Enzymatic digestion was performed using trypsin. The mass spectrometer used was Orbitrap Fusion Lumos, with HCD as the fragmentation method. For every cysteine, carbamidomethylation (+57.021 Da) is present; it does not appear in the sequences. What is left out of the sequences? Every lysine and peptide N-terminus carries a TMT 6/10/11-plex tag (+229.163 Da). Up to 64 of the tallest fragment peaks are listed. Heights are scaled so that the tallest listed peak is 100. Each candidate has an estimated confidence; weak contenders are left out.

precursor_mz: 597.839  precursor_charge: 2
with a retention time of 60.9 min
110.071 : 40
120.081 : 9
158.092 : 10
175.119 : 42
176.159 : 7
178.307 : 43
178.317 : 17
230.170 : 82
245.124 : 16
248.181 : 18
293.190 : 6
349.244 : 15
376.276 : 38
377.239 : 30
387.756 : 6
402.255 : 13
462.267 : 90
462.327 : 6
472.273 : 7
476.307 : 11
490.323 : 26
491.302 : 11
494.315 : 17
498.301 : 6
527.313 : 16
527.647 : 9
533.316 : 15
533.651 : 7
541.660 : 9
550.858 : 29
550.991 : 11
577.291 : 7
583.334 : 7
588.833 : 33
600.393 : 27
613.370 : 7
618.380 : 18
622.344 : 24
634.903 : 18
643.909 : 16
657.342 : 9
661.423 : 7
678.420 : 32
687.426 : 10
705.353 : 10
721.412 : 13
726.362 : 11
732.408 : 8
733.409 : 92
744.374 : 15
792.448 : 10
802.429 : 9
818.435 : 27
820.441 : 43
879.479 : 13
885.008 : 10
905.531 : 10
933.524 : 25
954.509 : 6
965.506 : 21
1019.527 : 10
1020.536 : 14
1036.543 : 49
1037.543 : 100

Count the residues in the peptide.
A total of 8 residues.

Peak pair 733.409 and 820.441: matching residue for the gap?
Taking the difference yields 87.032, in agreement with serine (S), residue mass 87.032.

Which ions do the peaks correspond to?
- 175.119: y1
- 462.267: y4
- 577.291: y5
- 705.353: y6
- 818.435: y7
- 377.239: b1
- 490.323: b2
- 618.380: b3
- 733.409: b4
- 820.441: b5
- 933.524: b6
- 158.092: y1-NH3
- 245.124: y2-NH3
- 802.429: b5-H2O
- 349.244: a1
- 462.327: a2
- 792.448: a5
- 905.531: a6
- 588.833: p-H2O^2
- 120.081: Imm-F
- 230.170: intact tag

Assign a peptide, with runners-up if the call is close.
FLQDSLSR
How sure: secure, 99%

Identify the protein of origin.
Glutathione synthetase, chloroplastic (GSH2, P46416), residues 153 to 160; it is shared, with other genes numbering 4.

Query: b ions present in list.
b1, b2, b3, b4, b5 and b6.

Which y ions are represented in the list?
y1, y4, y5, y6 and y7.

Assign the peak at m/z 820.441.
m/z 820.441 is assigned as b5, that is, the first 5 residues (FLQDS), charge 1+.